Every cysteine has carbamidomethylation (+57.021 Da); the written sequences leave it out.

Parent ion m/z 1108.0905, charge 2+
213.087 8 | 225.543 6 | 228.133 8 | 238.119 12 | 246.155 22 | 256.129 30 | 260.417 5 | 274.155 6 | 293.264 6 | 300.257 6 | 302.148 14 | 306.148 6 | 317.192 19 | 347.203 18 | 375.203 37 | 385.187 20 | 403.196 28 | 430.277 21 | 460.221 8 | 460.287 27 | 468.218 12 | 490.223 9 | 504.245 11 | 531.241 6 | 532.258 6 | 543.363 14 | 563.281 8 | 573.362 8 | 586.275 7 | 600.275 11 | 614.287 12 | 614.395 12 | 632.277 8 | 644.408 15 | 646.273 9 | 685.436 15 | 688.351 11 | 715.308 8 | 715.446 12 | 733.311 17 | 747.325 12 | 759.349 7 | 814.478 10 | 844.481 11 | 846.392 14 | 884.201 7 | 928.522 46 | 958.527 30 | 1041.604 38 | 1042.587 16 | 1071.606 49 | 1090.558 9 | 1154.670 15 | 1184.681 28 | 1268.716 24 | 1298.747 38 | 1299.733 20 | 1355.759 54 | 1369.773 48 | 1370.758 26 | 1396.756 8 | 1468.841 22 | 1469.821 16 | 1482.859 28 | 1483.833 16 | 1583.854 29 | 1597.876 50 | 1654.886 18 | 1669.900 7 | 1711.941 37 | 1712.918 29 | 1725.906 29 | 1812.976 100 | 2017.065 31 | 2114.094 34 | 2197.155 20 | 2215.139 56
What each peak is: {"y18": 1812.976, "y15": 1597.876, "y10": 1071.606, "y13": 1369.773, "y12": 1298.747, "a4": 375.203, "y21": 2114.094, "y20": 2017.065, "y9": 958.527, "b3": 256.129, "b4": 403.196, "y11": 1184.681, "y14": 1482.859, "y4": 460.287, "y2": 246.155, "b4-H2O": 385.187, "y3": 347.203, "b8": 733.311, "y6": 644.408, "internal PGF": 302.148, "b9": 846.392, "y7": 715.446, "b3-H2O": 238.119, "y8": 844.481, "b7-H2O": 600.275, "b5": 490.223, "b8-H2O": 715.308, "y5": 573.362, "a3": 228.133}
Potential peptides:
  TPGFSGADLANLINEAAILTAR [0.99]
Modified residues: none; Elemental formula: C97H159N27O32; Calculated monoisotopic mass: 2214.1644 Da; Precursor error: +0.9 ppm; Share of listed intensity explained: 49%; Cleavages seen: 19 of 21; Observed mass: 2214.166 Da

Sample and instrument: The study's record names Synechococcus sp. and Picosynechococcus sp. PCC 7002. Recorded for this sample: strain: PCC 7002; material: cells; medium: A+ medium, 37 °C, continuous light; treatment: biotin-phenol 2.5 mM 30 min then H2O2 10 mM 1 min (APEX2 labelling); extract: streptavidin enrichment of biotinylated proteins, on-bead trypsin digest. Peptides were produced with trypsin as the protease. Analysis was carried out on Q Exactive HF-X. The peak lists were processed by MaxQuant, which moves fragments of known charge to their 1+ m/z.